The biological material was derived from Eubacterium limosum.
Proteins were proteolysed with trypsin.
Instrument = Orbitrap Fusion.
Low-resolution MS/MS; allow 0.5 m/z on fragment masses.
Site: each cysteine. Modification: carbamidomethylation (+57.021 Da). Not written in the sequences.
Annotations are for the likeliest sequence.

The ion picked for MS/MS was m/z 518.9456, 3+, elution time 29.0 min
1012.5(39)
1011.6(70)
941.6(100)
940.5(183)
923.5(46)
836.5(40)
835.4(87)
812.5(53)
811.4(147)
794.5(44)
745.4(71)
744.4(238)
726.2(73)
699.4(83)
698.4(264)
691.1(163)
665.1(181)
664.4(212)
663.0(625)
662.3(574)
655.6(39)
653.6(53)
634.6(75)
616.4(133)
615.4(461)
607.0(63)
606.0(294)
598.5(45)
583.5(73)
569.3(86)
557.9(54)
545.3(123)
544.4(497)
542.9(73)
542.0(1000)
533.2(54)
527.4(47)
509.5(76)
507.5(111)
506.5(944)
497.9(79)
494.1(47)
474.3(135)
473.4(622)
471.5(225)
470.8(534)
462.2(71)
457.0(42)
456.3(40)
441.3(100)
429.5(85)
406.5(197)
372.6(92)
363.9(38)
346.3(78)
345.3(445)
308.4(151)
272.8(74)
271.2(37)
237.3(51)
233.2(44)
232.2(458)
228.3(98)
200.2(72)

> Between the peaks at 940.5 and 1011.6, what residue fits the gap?
Gap of 71.1 observed, consistent with residue mass 71.0 for alanine (A).

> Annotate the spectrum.
y2 +GR 232.2
y3 +L 345.3
y4 +Q 473.4
y4 2+ 237.3
y5 +A 544.4
y5 2+ 272.8
y6 +A 615.4
y6 2+ 308.4
y7 +E 744.4
y7 2+ 372.6
y8 2+ +L 429.5
y9 2+ +E 494.1
y10 2+ +Q 557.9
y12 2+ +NV 664.4
b2 +NL 228.3
b4 +NV 441.3
b5 +Q 569.3
b6 +E 698.4
b7 +L 811.4
b7 2+ 406.5
b8 +E 940.5
b8 2+ 470.8
b9 +A 1011.6
b9 2+ 506.5
b10 2+ +A 542.0
b11 2+ +Q 606.0
b12 2+ +L 662.3
b13 2+ +G 691.1
y4-NH3 456.3
y5-NH3 527.4
b7-NH3 794.5
b8-NH3 923.5
a2 200.2
y4 M+1 474.3
y5 M+1 545.3
y6 M+1 616.4
b6 M+1 699.4
y7 M+1 745.4
b7 M+1 812.5
b8 M+1 941.6
b9 M+1 1012.5

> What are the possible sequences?
1. NLNVQELEAAQLGR: firm, 99%

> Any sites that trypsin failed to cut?
No, none.

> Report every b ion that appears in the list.
b2, b4, b5, b6, b7, b8, b9, b10, b11, b12 and b13.

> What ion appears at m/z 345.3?
The ion y3 gives the peak at m/z 345.3; it corresponds to the last 3 residues (LGR), charge 1+.

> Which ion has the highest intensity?
The peak at m/z 542.0 comes from b10 2+, that is, the first 10 residues (NLNVQELEAA), charge 2+.